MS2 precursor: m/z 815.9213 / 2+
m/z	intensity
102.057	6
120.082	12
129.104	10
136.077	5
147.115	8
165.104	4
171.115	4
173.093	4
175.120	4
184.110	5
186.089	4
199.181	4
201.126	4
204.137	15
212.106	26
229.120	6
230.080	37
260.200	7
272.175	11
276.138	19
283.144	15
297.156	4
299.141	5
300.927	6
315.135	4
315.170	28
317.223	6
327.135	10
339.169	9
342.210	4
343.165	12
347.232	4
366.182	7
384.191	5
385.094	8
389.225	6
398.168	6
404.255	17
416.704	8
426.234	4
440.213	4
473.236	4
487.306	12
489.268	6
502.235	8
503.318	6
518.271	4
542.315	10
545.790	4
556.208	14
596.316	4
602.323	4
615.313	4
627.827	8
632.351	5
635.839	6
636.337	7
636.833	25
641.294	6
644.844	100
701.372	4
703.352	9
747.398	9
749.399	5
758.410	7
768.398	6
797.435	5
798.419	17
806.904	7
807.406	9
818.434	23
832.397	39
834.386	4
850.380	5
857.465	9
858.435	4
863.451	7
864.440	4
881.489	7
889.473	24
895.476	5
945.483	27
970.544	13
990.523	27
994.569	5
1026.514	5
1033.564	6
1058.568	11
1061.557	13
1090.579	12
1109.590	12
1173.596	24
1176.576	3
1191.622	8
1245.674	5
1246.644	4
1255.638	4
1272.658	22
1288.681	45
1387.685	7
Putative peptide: N(deam)GGLPTGGLNFDSKPR - firm, 99%
Modified residues: deamidation on N1; Precursor error: +10.4 ppm; Share of listed intensity explained: 37%; From protein: Xylose isomerase (xylA, A0AB35FZT3); Protein's organism: Leuconostoc gelidum; Measured neutral mass: 1629.828 Da
Peak labels: 644.844 -> y12^2, 1288.681 -> y12, 230.080 -> b3, 315.170 -> a4, 1173.596 -> y11-H2O, 1090.579 -> y10, 343.165 -> b4, 120.082 -> imm F, 487.306 -> y4, 272.175 -> y2, 807.406 -> prec-NH3^2, 1191.622 -> y11, 863.451 -> y7, 636.337 -> y12-NH3^2, 758.410 -> y15^2, 806.904 -> prec-H2O^2, 768.398 -> b9, 1033.564 -> y9, 635.839 -> y12-H2O^2, 749.399 -> y6, 545.790 -> y10^2, 864.440 -> b10-H2O, 596.316 -> y11^2, 701.372 -> y13^2, 602.323 -> y5, 440.213 -> b5, 175.120 -> y1

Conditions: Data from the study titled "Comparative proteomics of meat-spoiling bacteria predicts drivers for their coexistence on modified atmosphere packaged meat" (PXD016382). Sample details: material: bacterial cells; medium: meat simulation medium; time: exponential growth phase. Peptides were produced with trypsin as the protease. Instrument = Q Exactive HF-X; fragmentation = HCD.